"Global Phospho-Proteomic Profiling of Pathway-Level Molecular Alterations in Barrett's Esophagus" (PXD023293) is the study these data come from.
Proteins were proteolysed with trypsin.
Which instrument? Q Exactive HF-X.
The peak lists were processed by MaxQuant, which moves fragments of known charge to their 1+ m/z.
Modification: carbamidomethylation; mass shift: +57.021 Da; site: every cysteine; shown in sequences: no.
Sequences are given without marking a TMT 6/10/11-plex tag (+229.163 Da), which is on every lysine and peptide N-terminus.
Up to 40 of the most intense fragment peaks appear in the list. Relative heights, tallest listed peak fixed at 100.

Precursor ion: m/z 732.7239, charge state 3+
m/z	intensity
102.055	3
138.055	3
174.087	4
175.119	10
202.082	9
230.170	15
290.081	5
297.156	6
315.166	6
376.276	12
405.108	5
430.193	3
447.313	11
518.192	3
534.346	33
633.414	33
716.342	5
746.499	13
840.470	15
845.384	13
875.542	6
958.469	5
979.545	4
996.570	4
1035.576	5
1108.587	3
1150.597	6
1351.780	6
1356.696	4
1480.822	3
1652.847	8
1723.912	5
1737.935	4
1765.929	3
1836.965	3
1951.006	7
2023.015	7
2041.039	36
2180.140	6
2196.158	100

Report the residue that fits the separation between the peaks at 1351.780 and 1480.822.
With a residue mass of 129.043, glutamate (E) matches the gap of 129.042.

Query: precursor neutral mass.
(m/z − 1.00728) × 3 = 2195.150 Da.

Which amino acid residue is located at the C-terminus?
That is arginine (R).

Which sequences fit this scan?
NENEEILERPAQLANAR (confidence 0.99)

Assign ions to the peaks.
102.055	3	immonium E
138.055	3	unknown
174.087	4	unknown
175.119	10	y1
202.082	9	unknown
230.170	15	intact tag
290.081	5	unknown
297.156	6	int PAQ
315.166	6	unknown
376.276	12	unknown
405.108	5	unknown
430.193	3	unknown
447.313	11	unknown
518.192	3	unknown
534.346	33	unknown
633.414	33	unknown
716.342	5	b4
746.499	13	unknown
840.470	15	y8
845.384	13	b5
875.542	6	unknown
958.469	5	b6
979.545	4	y9-NH3
996.570	4	y9
1035.576	5	unknown
1108.587	3	y10-NH3
1150.597	6	unknown
1351.780	6	y12
1356.696	4	b9
1480.822	3	y13
1652.847	8	b12
1723.912	5	y15
1737.935	4	a13
1765.929	3	b13
1836.965	3	b14
1951.006	7	b15
2023.015	7	unknown
2041.039	36	unknown
2180.140	6	unknown
2196.158	100	prec

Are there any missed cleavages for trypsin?
Zero.

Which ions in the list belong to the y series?
y1, y8, y9, y12, y13 and y15.

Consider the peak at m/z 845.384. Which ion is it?
The signal at m/z 845.384 is annotated b5: the first 5 residues (NENEE), charge 1+.

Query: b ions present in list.
b4, b5, b6, b9, b12, b13, b14 and b15.